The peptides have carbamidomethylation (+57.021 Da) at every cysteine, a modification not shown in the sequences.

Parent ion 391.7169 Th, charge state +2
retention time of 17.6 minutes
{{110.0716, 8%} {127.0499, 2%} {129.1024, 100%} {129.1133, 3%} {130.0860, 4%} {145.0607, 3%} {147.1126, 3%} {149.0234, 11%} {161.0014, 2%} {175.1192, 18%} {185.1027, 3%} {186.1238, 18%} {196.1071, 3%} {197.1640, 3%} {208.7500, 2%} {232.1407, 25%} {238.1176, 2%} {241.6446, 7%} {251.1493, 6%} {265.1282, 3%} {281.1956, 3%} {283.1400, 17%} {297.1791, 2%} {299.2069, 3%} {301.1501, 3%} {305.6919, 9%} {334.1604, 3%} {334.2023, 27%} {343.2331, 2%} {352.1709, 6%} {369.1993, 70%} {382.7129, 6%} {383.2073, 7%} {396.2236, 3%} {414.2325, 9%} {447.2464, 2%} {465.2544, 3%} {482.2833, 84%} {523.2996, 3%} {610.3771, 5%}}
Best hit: GDKLGHR
How sure: 98%
PTMs: none; Monoisotopic mass: 781.4195 Da; Mass error: -0.3 ppm; Protein: Isoform 3 of Caspase-4 (CASP4, P49662-3); Measured neutral mass: 781.419 Da
Matched peaks:
y1: 175.12
y3: 369.20
y4: 482.28
y4++: 241.64
y5: 610.38
y5++: 305.69
b3: 301.15
b4: 414.23
y3-NH3: 352.17
y4-NH3: 465.25
y5-NH3++: 297.18
b3-H2O: 283.14
b4-H2O: 396.22
a2: 145.06
prec-H2O++: 382.71
prec-NH3++: 383.21
int KLG: 299.21
H immonium: 110.07
R immonium: 129.11

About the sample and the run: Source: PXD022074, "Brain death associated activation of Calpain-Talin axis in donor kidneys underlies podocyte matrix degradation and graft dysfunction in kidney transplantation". Organism of origin: Homo sapiens. Recorded for this sample: run type: fraction series; material: kidney cortex biopsy, pooled; fraction: gel slice 16. Peptides were generated by digestion with trypsin. MS used: Q Exactive HF.